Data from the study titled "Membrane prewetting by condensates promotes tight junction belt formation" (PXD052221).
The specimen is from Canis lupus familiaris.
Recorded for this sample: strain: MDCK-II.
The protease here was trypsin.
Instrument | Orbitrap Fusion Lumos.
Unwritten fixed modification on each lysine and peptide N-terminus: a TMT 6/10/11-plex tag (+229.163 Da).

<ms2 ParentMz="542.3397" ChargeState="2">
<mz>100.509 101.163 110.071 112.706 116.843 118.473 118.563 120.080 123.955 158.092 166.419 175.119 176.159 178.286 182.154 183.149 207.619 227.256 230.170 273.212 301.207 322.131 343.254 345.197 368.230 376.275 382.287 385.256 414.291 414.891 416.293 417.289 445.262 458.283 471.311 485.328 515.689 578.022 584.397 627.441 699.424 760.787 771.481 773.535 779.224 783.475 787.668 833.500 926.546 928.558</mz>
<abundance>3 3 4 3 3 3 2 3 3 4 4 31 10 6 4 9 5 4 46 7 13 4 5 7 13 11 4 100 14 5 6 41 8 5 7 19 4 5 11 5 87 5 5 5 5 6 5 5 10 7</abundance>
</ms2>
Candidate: AIAVDPLR
Reliability: very likely, 90%
Not ruled out: AIAVDPIR - long shot, 5%
These differ only by I and L, which have the same mass.
Modifications: only the fixed ones
Formula: C46[13C]4H87N12[15N]O13
Theoretical neutral mass: 1082.6651 Da
Precursor mass error: -0.2 ppm
Observed mass: 1082.665 Da
Stretches of unproven order: P6-L7
Peak assignments (best match):
y1-NH3	158.092
y1	175.119
intact tag	230.170
a1	273.212
b1	301.207
y3-NH3	368.230
y3	385.256
b2	414.291
b3	485.328
b4	584.397
b5	699.424
y7	783.475